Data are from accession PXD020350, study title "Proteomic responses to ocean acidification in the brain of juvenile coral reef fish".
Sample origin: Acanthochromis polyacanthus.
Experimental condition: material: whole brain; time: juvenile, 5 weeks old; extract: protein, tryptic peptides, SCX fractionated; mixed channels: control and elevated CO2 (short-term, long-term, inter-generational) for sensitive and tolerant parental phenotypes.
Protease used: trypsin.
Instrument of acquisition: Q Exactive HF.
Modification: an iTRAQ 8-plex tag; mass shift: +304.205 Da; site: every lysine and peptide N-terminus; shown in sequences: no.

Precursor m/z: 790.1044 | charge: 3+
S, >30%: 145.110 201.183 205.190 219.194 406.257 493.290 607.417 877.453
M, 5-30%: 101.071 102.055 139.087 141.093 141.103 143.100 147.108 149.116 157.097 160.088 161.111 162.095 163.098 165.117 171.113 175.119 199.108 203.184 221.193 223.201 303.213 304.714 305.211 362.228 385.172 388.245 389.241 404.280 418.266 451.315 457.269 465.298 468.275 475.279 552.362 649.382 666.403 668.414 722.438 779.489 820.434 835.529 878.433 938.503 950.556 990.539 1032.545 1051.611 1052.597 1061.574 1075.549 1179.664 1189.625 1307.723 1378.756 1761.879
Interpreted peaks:
immonium Q	101.07
immonium E	102.06
y1	175.12
tag ion	305.21
internal PTEG	385.17
b1	406.26
y4++	418.27
a2	465.30
b2-H2O	475.28
b2	493.29
y2	607.42
y3	722.44
b5	820.43
y4	835.53
b6	877.45
y15++	938.50
y5	950.56
b7	990.54
y6	1051.61
b8	1061.57
y7	1179.66
b10	1189.63
y9	1307.72
y10	1378.76
b15	1761.88
Sequence: TSPTEGLAGAQTDLDKR
Chance of being right: 99%
Runners-up: none close
Chemical formula: C86[13C]14H170N28[15N]2O35
Theoretical neutral mass: 2367.2855 Da
Bonds covered: 13 of 16
Neutral mass: 2367.291 Da